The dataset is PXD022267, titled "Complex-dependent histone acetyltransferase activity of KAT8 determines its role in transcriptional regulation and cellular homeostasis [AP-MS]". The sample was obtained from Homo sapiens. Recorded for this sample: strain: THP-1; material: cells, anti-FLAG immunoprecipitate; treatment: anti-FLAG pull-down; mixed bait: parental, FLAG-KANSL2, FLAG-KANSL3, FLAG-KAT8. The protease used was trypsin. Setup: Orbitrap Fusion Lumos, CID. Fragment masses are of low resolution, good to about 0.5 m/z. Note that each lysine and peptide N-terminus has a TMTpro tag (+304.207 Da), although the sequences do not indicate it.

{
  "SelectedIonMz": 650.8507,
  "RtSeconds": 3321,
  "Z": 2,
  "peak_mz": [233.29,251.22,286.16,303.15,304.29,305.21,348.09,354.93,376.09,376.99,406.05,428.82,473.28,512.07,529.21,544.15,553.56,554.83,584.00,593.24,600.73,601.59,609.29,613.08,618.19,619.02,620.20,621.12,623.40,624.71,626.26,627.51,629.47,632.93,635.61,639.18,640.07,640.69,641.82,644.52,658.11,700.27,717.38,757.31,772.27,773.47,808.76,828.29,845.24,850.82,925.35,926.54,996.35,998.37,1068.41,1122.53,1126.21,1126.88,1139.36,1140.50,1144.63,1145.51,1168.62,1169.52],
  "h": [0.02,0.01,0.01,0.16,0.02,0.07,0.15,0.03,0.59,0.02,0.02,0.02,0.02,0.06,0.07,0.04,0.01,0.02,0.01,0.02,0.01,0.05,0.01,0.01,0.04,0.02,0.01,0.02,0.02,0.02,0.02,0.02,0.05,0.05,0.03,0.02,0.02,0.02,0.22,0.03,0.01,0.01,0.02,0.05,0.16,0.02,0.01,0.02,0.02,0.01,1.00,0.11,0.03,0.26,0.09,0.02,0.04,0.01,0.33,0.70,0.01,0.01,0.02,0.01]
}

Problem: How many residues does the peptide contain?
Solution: Residues: 10.

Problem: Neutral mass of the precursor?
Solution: (m/z − 1.00728) × 2 = 1299.687 Da.

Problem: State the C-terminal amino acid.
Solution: The residue is arginine (R).

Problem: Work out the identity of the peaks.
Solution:
303.15  y(2) +QR
529.21  y(4) +PE
757.31  y(7) +GGN
925.35  y(9) +PA
376.09  b(1) +A
544.15  b(3) +PA
772.27  b(6) +GGN
998.37  b(8) +PE
512.07  y(4)-NH3
348.09  a(1)
641.82  p-H2O²⁺
376.99  b(1)+i
773.47  b(6)+i
926.54  y(9)+i

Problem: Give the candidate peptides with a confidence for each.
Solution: APAGGNPEQR [confident, 99%]

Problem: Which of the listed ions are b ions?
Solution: b1, b3, b6 and b8.

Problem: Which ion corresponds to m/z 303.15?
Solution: At m/z 303.15: y(2), corresponding to the last 2 residues (QR), charge 1+.